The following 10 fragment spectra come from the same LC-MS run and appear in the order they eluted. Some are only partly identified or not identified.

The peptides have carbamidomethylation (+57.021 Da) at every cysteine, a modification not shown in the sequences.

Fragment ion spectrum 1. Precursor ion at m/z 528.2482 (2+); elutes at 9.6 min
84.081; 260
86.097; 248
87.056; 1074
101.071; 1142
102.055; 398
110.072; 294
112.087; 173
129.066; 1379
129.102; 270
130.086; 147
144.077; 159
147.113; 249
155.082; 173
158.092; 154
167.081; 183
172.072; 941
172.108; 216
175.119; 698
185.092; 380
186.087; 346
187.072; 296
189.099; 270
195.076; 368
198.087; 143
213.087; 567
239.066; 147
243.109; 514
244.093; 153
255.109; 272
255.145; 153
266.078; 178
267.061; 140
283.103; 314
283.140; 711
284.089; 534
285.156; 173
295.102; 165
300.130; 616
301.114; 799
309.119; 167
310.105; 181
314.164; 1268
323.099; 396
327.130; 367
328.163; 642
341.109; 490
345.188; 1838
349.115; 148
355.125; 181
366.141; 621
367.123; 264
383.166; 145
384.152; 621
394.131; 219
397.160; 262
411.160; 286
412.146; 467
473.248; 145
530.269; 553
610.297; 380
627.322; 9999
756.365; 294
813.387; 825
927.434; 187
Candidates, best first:
1) GANGEPGQP[Oxidation]GR, 75%
Peak identities: N immonium (87.056), a2+ (101.071), E immonium (102.055), R-NH3 immonium (112.087), b2+ (129.066), internal-NG-CO (144.077), internal-PG (155.082), y1-NH3+ (158.092), internal-NG (172.072), y1+ (175.119), internal-AN (186.087), internal-GE (187.072), b3+ (243.109), b4-NH3+ (283.103), internal-PGQ (283.140), b4+ (300.130), internal-NGE (301.114), y6++ (314.164), y3-NH3+ (328.163), y3+ (345.188), b5-H2O+ (411.160), b5-NH3+ (412.146), y4+ (473.248), y5+ (530.269), y6-NH3+ (610.297), y6+ (627.322), y7+ (756.365), y8+ (813.387), y9+ (927.434)

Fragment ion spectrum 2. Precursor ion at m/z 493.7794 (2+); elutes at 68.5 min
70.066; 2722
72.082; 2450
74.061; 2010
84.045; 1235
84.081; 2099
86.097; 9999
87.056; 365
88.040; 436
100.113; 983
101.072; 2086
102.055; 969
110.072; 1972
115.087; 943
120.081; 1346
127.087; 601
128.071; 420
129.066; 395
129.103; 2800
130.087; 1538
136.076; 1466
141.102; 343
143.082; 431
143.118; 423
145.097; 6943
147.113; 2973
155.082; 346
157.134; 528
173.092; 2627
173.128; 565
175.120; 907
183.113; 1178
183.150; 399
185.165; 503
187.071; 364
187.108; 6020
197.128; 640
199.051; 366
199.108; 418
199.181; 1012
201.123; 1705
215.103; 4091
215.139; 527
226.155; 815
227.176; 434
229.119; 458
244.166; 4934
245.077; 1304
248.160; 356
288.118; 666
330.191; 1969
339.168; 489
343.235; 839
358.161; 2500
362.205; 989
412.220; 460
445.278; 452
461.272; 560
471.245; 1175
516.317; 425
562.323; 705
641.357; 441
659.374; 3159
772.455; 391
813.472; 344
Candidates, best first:
1) EVQ[Deamidated]LALNAK, 45%
Peak identities: V immonium (72.082), E-H2O immonium (84.045), K-NH3 immonium (84.081), L/I immonium (86.097), N immonium (87.056), a1+ (102.055), y1-H2O+ (129.103), y1-NH3+ (130.087), y1+ (147.113), a2+ (201.123), b2+ (229.119), b3+ (358.161), y4+ (445.278), b4+ (471.245), y5+ (516.317)

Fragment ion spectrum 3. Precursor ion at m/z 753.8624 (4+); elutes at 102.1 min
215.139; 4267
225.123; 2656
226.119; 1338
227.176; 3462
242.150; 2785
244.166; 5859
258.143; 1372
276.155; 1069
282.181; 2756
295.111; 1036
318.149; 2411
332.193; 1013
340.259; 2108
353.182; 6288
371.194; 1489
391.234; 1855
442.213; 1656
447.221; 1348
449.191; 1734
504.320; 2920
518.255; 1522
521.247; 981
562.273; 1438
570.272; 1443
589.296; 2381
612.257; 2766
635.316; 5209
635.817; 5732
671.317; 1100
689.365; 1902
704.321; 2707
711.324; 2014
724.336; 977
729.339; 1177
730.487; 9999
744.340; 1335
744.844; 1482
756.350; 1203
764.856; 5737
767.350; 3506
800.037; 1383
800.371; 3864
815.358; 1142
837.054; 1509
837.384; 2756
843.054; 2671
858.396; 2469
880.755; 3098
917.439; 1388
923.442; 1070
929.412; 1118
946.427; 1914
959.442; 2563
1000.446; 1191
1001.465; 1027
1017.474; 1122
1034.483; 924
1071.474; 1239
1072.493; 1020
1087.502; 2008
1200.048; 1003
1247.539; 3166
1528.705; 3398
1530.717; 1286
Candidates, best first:
1) AVM[Oxidation]FTVEITEPHQQAPGAAANQDAADNAK selected as M+1, 65%
2) AVMFTVEITEPHQQAP[Oxidation]GAAANQDAADNAK selected as M+1, 20%
The peaks do not settle the modification site.
Organism: Caenorhabditis elegans
Peak identities (first sequence): b3+ (318.149), y3+ (332.193), y4+ (447.221), y5+ (518.255), y6+ (589.296), y7+ (704.321), y8-NH3+ (815.358), y9-NH3+ (929.412), y9+ (946.427), y10-NH3+ (1000.446), y10+ (1017.474), y11-NH3+ (1071.474)

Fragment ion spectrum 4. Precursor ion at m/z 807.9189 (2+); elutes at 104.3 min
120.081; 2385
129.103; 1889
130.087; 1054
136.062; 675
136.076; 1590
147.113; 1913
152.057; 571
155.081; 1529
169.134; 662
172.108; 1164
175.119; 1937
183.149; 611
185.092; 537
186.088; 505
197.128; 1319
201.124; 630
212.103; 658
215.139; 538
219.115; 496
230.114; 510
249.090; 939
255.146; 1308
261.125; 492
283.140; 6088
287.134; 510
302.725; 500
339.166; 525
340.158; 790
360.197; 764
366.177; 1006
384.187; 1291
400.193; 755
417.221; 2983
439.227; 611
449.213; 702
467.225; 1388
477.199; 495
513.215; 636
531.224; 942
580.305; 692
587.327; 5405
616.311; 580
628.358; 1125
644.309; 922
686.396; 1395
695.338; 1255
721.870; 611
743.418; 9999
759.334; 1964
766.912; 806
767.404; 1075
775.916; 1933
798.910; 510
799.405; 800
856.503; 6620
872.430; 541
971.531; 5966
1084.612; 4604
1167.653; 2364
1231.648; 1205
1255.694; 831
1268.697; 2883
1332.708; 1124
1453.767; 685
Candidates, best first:
1) PGQTM[Oxidation]LDIGVGIGGGAR, 99%
Precursor mass error: +2.3 ppm
Bond coverage: 12 of 16
Organism: Caenorhabditis elegans
Peak identities: b2+ (155.081), y1+ (175.119), internal-GQ (186.088), internal-QT-H2O (212.103), internal-QT (230.114), internal-TM[Oxidation] (249.090), a3+ (255.146), internal-M[Oxidation]L (261.125), b3+ (283.140), internal-GQT (287.134), y4+ (360.197), b4-H2O+ (366.177), b4+ (384.187), y5-NH3+ (400.193), y5+ (417.221), b5-CH4SO+ (467.225), internal-TM[Oxidation]LD (477.199), b5-H2O+ (513.215), b5+ (531.224), y7+ (587.327), a6+ (616.311), b6+ (644.309), y8+ (686.396), b7-CH4SO+ (695.338), y15-H2O++ (721.870), y9+ (743.418), b7+ (759.334), precursor-CH4SO++ (775.916), precursor-H2O++ (798.910), precursor-NH3++ (799.405), y10+ (856.503), y11+ (971.531), y12+ (1084.612), y13-CH4SO+ (1167.653), y13+ (1231.648), y14-CH4SO+ (1268.697), y14+ (1332.708)

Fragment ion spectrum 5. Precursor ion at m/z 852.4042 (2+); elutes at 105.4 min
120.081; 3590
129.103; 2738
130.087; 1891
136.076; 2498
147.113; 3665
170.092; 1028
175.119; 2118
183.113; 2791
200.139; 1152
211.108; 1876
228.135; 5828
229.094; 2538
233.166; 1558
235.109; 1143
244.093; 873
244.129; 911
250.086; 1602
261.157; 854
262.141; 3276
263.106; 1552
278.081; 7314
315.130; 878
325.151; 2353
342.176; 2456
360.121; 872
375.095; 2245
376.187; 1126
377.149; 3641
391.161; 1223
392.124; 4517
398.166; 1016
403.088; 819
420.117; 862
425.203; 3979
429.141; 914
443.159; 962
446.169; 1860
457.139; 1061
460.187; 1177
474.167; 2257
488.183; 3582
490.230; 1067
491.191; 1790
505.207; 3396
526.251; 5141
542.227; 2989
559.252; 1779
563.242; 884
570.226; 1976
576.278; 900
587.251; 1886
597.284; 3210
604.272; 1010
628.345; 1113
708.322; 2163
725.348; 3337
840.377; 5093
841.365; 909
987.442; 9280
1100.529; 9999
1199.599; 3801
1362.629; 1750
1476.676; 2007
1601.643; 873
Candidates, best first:
1) LNNM[Dioxidation]VLFDQATYDK, 90%
Precursor mass error: +3.9 ppm
Bond coverage: 12 of 13
Organism: Caenorhabditis elegans
Peak identities: F immonium (120.081), y1-H2O+ (129.103), y1-NH3+ (130.087), Y immonium (136.076), y1+ (147.113), a2+ (200.139), b2-NH3+ (211.108), b2+ (228.135), internal-NN (229.094), internal-M[Dioxidation]V-CO (235.109), internal-DQ (244.093), y2-H2O+ (244.129), internal-NM[Dioxidation]-CO (250.086), y2+ (262.141), internal-M[Dioxidation]V (263.106), internal-NM[Dioxidation] (278.081), internal-DQA (315.130), b3-NH3+ (325.151), b3+ (342.176), internal-LFD (376.187), internal-NM[Dioxidation]V (377.149), internal-FDQ (391.161), internal-NNM[Dioxidation] (392.124), y3+ (425.203), b4-NH3+ (488.183), internal-NM[Dioxidation]VL (490.230), internal-NNM[Dioxidation]V (491.191), b4+ (505.207), y4+ (526.251), a5+ (576.278), b5-NH3+ (587.251), y5+ (597.284), b5+ (604.272), y6-NH3+ (708.322), y6+ (725.348), y7+ (840.377), y8+ (987.442), y9+ (1100.529), y10+ (1199.599), y11+ (1362.629), y12+ (1476.676)

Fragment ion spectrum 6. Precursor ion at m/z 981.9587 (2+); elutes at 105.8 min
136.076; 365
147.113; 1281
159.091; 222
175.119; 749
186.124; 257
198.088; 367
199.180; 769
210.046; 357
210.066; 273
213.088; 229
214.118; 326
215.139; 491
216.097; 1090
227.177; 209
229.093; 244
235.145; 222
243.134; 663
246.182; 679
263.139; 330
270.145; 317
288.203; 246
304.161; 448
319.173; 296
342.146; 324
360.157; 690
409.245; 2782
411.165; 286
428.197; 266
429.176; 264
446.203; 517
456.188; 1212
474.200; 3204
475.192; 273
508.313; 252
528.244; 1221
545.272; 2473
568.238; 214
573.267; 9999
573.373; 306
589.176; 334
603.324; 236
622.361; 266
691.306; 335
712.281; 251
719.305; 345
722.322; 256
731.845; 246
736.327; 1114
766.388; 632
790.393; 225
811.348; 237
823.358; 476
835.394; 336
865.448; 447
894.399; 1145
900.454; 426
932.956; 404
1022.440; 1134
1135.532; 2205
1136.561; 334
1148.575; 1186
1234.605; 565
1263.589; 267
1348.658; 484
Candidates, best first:
1) LEEENNVLQATW[Dioxidation]AEER, 85%
Precursor mass error: +3.1 ppm
Bond coverage: 11 of 15
Organism: Caenorhabditis elegans
Peak identities: W immonium (159.091), y1+ (175.119), a2+ (215.139), b2+ (243.134), y2+ (304.161), b6-NH3+ (712.281), y5+ (722.322), y12++ (731.845), b7-NH3+ (811.348), y6+ (823.358), y7+ (894.399), y8+ (1022.440), y9+ (1135.532), y10+ (1234.605), y11+ (1348.658)

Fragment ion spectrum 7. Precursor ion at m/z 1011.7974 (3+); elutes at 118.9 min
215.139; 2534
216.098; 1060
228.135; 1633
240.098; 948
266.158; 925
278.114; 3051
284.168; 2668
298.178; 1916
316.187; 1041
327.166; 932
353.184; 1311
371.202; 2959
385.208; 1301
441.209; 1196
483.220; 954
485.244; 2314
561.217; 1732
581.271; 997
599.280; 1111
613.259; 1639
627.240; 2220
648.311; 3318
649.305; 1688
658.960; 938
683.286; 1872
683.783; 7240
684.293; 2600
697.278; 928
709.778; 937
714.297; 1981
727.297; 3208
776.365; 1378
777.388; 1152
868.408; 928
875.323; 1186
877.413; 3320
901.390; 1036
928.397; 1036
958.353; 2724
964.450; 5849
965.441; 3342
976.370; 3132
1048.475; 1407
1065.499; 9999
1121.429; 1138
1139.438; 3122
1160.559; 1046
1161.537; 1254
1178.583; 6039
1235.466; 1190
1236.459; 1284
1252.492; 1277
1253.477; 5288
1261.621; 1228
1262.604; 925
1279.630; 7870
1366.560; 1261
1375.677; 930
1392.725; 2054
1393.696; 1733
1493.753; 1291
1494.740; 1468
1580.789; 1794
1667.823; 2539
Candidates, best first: not identified

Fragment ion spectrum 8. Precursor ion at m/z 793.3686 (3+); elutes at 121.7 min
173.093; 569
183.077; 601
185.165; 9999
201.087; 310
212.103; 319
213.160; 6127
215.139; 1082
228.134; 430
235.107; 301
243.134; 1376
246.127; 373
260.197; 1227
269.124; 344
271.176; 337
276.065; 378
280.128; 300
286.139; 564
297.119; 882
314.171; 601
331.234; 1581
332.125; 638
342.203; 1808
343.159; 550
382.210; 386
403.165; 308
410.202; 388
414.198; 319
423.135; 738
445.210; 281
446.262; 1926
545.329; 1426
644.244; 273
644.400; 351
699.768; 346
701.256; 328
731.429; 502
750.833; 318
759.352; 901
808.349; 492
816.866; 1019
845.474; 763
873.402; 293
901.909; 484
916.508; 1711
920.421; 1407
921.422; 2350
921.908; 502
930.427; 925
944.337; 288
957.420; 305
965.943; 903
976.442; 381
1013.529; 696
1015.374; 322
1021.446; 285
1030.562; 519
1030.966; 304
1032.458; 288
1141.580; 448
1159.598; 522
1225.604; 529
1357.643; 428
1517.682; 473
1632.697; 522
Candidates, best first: none found

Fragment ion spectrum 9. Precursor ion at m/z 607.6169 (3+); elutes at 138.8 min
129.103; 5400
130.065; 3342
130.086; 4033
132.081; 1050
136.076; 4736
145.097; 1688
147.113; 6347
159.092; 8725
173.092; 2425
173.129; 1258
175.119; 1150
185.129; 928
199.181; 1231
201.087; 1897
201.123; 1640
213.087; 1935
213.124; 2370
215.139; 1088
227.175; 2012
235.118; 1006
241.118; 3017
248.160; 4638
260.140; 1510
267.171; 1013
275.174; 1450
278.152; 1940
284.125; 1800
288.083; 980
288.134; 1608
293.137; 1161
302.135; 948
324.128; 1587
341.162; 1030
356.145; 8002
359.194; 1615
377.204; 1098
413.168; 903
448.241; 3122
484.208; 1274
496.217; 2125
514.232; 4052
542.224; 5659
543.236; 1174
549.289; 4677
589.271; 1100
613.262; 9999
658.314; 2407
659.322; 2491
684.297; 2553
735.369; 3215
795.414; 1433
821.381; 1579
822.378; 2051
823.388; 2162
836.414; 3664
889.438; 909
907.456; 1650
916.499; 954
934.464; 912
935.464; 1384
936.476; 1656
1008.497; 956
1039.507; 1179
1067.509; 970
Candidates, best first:
1) [Delta:H(2)C(2)]-VDDWAAETATWTAETK, 90%
Precursor mass error: +1.3 ppm
Bond coverage: 14 of 15
Organism: Caenorhabditis elegans
Peak identities: y1-H2O+ (129.103), y1-NH3+ (130.086), internal-TA-CO (145.097), y1+ (147.113), W immonium (159.092), internal-TA (173.092), internal-AE (201.087), a2+ (213.124), b2+ (241.118), y2+ (248.160), internal-TW-CO (260.140), internal-AET-H2O (284.125), internal-TW (288.134), internal-AET (302.135), b3+ (356.145), y3-H2O+ (359.194), y3+ (377.204), y4+ (448.241), a4+ (514.232), b4+ (542.224), y5+ (549.289), b5+ (613.262), b6+ (684.297), y6+ (735.369), y7+ (836.414), y8-H2O+ (889.438), y8+ (907.456), y9+ (1008.497)

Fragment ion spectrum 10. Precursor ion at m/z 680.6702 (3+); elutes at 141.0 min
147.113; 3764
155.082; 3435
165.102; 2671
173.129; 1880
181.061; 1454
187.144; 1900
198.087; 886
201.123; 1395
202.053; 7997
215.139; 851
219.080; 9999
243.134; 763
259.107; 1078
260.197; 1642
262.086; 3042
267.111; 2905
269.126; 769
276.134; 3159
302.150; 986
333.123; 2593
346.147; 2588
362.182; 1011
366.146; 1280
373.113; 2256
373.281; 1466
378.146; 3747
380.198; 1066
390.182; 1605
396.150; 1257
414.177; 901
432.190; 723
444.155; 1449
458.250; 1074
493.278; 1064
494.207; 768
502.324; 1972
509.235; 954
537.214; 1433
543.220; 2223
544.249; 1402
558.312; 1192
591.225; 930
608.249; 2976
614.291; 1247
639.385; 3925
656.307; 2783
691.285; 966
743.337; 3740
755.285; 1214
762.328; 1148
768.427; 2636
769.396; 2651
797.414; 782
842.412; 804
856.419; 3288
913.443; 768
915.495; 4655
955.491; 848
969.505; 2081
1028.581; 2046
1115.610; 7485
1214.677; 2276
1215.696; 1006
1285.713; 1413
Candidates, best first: no confident match

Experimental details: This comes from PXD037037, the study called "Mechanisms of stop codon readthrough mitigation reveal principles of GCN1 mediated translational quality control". The study's record names Caenorhabditis elegans and Homo sapiens. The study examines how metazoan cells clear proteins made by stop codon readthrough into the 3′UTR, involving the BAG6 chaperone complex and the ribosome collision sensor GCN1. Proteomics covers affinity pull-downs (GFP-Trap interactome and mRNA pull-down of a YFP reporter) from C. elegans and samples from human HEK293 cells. Proteolysis was carried out with trypsin. Tandem mass spectra were obtained on Q Exactive HF by means of HCD fragmentation.